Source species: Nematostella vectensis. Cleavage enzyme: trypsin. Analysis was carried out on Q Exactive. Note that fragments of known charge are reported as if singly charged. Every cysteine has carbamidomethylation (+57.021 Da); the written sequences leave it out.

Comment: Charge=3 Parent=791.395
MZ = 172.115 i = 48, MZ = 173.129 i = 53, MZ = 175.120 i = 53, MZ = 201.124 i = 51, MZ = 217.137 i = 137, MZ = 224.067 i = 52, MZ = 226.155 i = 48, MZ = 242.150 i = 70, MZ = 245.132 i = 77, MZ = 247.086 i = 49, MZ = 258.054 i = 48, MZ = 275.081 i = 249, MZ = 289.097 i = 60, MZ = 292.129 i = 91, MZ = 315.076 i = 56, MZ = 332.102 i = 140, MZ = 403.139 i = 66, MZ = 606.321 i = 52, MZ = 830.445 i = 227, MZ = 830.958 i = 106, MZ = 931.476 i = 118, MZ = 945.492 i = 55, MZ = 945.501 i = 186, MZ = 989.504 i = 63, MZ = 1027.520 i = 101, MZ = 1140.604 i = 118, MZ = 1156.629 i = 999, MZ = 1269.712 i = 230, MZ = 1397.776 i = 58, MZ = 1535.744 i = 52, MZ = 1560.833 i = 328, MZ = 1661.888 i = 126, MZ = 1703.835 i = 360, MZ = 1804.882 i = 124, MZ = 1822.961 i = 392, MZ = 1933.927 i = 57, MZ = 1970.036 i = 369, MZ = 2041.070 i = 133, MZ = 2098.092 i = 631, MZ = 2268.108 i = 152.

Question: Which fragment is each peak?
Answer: 175.12 = y1 +R; 931.48 = y7; 1156.63 = y9 +PK; 1269.71 = y10 +L; 1397.78 = y11 +Q; 1560.83 = y12 +Y; 1822.96 = y14 +YV; 1970.04 = y15 +F; 2041.07 = y16 +A; 2098.09 = y17 +G; 275.08 = b2 +NC; 332.10 = b3 +G; 403.14 = b4 +A; 258.05 = b2-NH3; 315.08 = b3-NH3; 247.09 = a2; 226.16 = int. PK; 242.15 = int. QL; 289.10 = int. CGA; 292.13 = int. YQ

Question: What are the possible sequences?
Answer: NCGAFYVYQLPKTPVCWLR [confident, 99%]